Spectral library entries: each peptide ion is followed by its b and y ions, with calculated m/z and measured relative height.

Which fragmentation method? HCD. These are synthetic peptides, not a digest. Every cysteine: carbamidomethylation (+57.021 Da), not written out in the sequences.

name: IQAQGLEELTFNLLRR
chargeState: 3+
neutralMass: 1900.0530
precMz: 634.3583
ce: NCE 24
mass_to_charge: [175.119, 242.150, 313.187, 441.246, 498.267, 581.341, 645.862, 702.404, 730.915, 740.394, 794.944, 830.462, 894.492]
I: [1, 29, 6, 2, 1, 1, 3, 2, 16, 1, 13, 100, 12]
assignment: ["y1", "b2", "b3", "b4", "b5", "y9++", "y10++", "y11++", "y12++", "b7", "y13++", "y14++", "y15++"]

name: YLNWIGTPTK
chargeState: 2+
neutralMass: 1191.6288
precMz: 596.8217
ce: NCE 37
mass_to_charge: [147.113, 248.160, 277.155, 345.213, 391.198, 401.727, 446.261, 503.282, 577.277, 616.366, 747.382, 802.446, 916.489, 1029.573]
I: [13, 14, 29, 100, 17, 1, 12, 37, 2, 32, 1, 13, 22, 4]
assignment: ["y1", "y2", "b2", "y3", "b3", "y7++", "y4", "y5", "b4", "y6", "b6", "y7", "y8", "y9"]

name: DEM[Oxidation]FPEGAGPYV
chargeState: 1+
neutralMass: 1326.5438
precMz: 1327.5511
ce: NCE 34
mass_to_charge: [245.077, 281.150, 378.202, 392.112, 435.224, 506.261, 539.181, 563.282, 636.233, 692.325, 765.276, 789.378, 822.297, 893.335, 936.446, 950.356]
I: [8, 10, 37, 99, 32, 5, 12, 20, 5, 4, 2, 100, 5, 11, 13, 5]
assignment: ["b2", "y2", "y3", "b3", "y4", "y5", "b4", "y6", "b5", "y7", "b6", "y8", "b7", "b8", "y9", "b9"]